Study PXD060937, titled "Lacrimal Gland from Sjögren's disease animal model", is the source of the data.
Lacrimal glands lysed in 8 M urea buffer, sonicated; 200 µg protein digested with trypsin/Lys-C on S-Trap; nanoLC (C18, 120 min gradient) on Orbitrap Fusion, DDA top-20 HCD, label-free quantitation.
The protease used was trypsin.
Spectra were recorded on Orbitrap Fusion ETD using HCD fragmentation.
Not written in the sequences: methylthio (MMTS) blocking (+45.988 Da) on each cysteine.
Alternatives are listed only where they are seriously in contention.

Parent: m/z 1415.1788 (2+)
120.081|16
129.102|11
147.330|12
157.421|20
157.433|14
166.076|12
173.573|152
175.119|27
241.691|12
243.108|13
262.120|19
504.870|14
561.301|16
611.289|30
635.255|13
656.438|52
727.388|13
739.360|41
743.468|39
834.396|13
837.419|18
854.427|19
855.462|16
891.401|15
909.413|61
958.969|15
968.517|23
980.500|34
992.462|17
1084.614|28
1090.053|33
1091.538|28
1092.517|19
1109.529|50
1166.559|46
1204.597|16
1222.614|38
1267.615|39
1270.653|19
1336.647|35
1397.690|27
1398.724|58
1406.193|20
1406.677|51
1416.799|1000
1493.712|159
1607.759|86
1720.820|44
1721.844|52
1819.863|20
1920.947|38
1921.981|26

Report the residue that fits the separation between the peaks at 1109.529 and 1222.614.
Gap of 113.085 observed, consistent with residue mass 113.084 for leucine or isoleucine (L/I).

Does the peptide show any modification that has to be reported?
None.

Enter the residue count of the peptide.
24 residues.

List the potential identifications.
GAFNFDKETVINPETGEQIQSWYR
Posterior probability: 99%

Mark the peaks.
y1 175.119 | y4 611.289 | y5 739.360 | y7 980.500 | y9 1166.559 | y10 1267.615 | y12 1493.712 | y13 1607.759 | y16 1920.947 | b8 909.413 | b10 1109.529 | b11 1222.614 | b12 1336.647 | b16 1720.820 | y8-18 1091.538 | b6-17 635.255 | b8-18 891.401 | b9-18 992.462 | b10-17 1092.517 | b11-18 1204.597 | precursor-18^2+ 1406.193 | precursor-17^2+ 1406.677 | imm. F 120.081

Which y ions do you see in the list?
y1, y4, y5, y7, y9, y10, y12, y13 and y16.

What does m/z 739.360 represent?
The ion observed at m/z 739.360 is y5. It represents the last 5 residues (QSWYR), charge 1+.

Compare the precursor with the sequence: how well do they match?
Referenced to the computed m/z of 1415.1776, the error is +0.9 ppm.